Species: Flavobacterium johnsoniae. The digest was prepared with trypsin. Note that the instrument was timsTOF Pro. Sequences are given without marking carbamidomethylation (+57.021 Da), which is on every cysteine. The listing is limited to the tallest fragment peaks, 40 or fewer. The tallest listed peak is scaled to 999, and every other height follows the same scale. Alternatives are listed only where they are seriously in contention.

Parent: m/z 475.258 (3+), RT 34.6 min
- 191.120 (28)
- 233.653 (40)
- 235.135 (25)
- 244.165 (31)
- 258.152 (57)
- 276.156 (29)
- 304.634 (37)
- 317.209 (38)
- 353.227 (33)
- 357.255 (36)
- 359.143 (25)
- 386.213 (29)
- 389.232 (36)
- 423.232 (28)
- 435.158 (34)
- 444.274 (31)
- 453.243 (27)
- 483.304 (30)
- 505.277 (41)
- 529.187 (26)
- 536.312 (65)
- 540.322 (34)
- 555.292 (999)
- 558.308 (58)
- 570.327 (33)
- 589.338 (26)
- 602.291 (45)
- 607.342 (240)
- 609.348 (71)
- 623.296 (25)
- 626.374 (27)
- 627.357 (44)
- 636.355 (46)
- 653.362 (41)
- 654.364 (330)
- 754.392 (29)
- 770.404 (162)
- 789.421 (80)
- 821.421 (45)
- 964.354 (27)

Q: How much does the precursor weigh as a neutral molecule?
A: The value is 1422.752 Da, the product of (m/z − 1.00728) and 3.

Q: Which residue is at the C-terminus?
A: K = lysine.

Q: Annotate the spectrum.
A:
- 276.156: y2 +EK
- 389.232: y3 +I
- 536.312: y4 +F
- 607.342: y5 +A
- 770.404: y6 +Y
- 353.227: b3 +RPV
- 555.292: b5 +SD
- 654.364: b6 +V
- 589.338: y5-H2O
- 423.232: b4-NH3
- 636.355: b6-H2O

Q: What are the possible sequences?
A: RPVSDVYAFIEK
Probability: 0.99

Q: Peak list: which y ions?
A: y2, y3, y4, y5 and y6.

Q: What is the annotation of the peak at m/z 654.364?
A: The signal at m/z 654.364 corresponds to b6, namely the first 6 residues (RPVSDV), charge 1+.

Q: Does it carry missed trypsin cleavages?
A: The peptide contains none.